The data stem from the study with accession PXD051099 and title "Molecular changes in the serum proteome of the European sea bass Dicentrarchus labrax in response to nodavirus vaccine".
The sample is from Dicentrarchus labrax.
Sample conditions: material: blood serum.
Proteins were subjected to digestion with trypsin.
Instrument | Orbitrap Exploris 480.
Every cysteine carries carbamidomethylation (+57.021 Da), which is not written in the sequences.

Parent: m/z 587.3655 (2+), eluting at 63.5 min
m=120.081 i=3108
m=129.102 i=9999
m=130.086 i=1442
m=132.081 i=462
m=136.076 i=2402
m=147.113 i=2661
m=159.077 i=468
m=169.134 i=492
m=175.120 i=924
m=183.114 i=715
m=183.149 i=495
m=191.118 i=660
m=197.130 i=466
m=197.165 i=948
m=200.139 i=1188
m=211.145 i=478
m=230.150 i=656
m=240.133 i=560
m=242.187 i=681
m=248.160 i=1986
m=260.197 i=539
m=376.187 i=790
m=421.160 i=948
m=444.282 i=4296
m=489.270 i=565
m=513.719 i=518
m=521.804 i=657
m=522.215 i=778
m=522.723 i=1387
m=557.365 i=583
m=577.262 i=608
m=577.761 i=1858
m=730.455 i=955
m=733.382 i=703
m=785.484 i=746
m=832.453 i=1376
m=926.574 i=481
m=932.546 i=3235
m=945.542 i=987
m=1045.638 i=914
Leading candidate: KIFDLLPVTK
ID confidence: high
PTMs: none; Elemental formula: C57H96N12O14; Calculated mass: 1172.7169 Da; Error: -0.4 ppm; Explained intensity: 65%; Bonds covered: 7 of 9; Protein's organism: Dicentrarchus labrax; Measured neutral mass: 1172.716 Da; Stretches of unproven order: D4-L5, P7-V8
Assignments:
120.081	imm. F
129.102	y1-H2O
130.086	y1-NH3
147.113	y1
169.134	int. PV-CO
183.149	int. LP-CO
197.130	int. PV
211.145	int. LP
230.150	y2-H2O
242.187	b2
248.160	y2
376.187	int. IFD
444.282	y4
489.270	int. IFDL
557.365	y5
730.455	b6
785.484	y7
926.574	b8
932.546	y8
1045.638	y9